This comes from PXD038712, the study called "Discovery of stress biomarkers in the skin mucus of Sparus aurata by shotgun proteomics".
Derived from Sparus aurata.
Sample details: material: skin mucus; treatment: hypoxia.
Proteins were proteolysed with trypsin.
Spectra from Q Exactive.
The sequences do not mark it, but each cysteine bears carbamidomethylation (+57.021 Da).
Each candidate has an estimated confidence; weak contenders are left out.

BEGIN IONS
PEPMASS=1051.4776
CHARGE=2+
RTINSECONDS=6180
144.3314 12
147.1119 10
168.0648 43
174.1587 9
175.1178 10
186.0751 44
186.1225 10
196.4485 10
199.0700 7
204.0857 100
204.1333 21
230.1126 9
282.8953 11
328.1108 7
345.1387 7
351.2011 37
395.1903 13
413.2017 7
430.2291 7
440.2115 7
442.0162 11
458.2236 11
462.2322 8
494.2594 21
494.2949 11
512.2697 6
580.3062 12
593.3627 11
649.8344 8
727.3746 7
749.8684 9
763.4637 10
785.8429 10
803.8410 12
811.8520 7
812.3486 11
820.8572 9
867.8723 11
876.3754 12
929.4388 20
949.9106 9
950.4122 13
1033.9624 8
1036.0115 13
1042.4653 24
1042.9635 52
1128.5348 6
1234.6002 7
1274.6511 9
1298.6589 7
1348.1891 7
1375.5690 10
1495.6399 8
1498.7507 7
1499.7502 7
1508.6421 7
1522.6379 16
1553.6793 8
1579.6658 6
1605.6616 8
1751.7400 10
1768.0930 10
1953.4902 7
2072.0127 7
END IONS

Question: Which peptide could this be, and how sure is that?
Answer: EDTEESHLRDYFTQFGK
Estimated confidence: firm
Not ruled out: n/a

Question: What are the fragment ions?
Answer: precursor-NH3++ = 1042.9635 | y3 = 351.2011 | precursor-H2O++ = 1042.4653 | y2 = 204.1333 | y15++ = 929.4388 | b12 = 1522.6379 | b15++ isotope = 950.4122 | y5 = 580.3062 | b14++ = 876.3754 | b13++ = 812.3486 | y1 = 147.1119 | b11 = 1375.5690 | b14 = 1751.7400 | y2-H2O = 186.1225 | y12++ = 749.8684 | b15++ = 949.9106 | y10 = 1274.6511 | b13-H2O = 1605.6616 | y4-NH3 = 462.2322 | y12 isotope = 1499.7502 | y6 = 727.3746 | y12 = 1498.7507 | b3-H2O = 328.1108

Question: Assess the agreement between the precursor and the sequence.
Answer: Calculated m/z 1051.4767 implies an error of +0.8 ppm.

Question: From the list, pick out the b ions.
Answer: b11, b12, b13, b14 and b15.

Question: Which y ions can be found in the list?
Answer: y1, y2, y3, y5, y6, y10, y12 and y15.

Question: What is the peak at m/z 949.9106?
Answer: What appears at m/z 949.9106 is b15++, namely the first 15 residues (EDTEESHLRDYFTQF), charge 2+.